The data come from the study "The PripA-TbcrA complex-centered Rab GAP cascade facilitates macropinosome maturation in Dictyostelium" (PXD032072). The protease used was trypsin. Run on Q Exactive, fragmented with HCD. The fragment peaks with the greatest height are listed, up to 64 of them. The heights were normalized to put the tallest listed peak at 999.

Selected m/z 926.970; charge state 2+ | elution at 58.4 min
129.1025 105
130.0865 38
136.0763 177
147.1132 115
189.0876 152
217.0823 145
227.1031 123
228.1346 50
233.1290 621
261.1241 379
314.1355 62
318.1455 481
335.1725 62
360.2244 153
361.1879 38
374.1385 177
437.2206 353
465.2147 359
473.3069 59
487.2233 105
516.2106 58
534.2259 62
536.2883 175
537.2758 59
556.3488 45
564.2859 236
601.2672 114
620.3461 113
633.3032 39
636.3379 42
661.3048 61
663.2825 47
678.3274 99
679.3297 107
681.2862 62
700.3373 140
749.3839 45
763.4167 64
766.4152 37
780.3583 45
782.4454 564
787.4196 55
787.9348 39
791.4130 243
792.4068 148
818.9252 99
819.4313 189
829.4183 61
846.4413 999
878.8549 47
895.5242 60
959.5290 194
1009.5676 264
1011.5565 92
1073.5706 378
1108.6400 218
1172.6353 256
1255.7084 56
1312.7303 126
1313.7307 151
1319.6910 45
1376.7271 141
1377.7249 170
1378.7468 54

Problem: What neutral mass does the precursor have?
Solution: 1851.925 Da; that is (m/z − 1.00728) times 2.

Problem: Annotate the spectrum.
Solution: 129.1025 (y1-H2O), 130.0865 (y1-NH3), 136.0763 (Imm-Y), 147.1132 (y1), 189.0876 (a2), 217.0823 (b2), 314.1355 (b3), 318.1455 (int. PYG), 360.2244 (y3), 361.1879 (int. FVN), 374.1385 (int. PEM[+15.9949]), 465.2147 (int. PYGF), 473.3069 (y4), 487.2233 (int. LPEM[+15.9949]), 516.2106 (b5-H2O), 534.2259 (b5), 556.3488 (y5-CH4SO), 564.2859 (int. PYGFV), 601.2672 (int. PEM[+15.9949]IN), 620.3461 (y5), 663.2825 (b6-H2O), 678.3274 (int. PYGFVN), 681.2862 (b6), 700.3373 (int. PEM[+15.9949]INV), 749.3839 (y6), 780.3583 (b7), 782.4454 (y7-CH4SO), 818.9252 (y14^2), 819.4313 (y14^2+i), 829.4183 (y7-NH3), 846.4413 (y7), 895.5242 (y8-CH4SO), 959.5290 (y8), 1009.5676 (y9-CH4SO), 1073.5706 (y9), 1108.6400 (y10-CH4SO), 1172.6353 (y10), 1255.7084 (y11-CH4SO), 1312.7303 (y12-CH4SO), 1313.7307 (y12-CH4SO+i), 1376.7271 (y12), 1377.7249 (y12+i)

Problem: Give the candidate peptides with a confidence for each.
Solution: SEPYGFVNLPEM[+15.9949]INVK
ID confidence: confident
Could also be: none found

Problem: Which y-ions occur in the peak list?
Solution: y1, y3, y4, y5, y6, y7, y8, y9, y10, y12 and y14.

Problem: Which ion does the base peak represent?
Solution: What appears at m/z 846.4413 is y7, namely the last 7 residues (PEMINVK), charge 1+.

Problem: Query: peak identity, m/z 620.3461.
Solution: m/z 620.3461 corresponds to y5, i.e. the last 5 residues (MINVK), charge 1+.